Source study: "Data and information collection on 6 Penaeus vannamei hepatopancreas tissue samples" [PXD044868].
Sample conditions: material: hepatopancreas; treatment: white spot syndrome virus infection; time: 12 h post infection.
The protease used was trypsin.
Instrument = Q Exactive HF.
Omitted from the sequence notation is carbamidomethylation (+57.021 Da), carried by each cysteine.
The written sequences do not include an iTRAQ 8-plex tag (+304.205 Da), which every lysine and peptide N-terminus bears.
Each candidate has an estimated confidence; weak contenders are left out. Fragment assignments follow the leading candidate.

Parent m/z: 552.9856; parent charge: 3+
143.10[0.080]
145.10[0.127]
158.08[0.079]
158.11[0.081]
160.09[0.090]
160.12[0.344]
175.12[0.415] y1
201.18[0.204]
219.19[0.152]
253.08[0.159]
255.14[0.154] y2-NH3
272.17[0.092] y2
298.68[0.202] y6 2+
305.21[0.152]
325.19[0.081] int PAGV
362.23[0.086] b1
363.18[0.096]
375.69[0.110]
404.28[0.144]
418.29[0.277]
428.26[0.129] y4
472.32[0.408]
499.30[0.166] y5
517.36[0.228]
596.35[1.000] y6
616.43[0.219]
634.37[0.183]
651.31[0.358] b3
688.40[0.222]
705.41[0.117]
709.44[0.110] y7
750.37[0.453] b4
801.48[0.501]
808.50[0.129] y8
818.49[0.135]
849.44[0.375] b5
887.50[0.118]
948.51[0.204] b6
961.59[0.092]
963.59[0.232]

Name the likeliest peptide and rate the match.
GCEVVVIPAGVPR [0.99]

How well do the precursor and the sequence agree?
The m/z should be 552.9851 in theory, so the error is +0.8 ppm.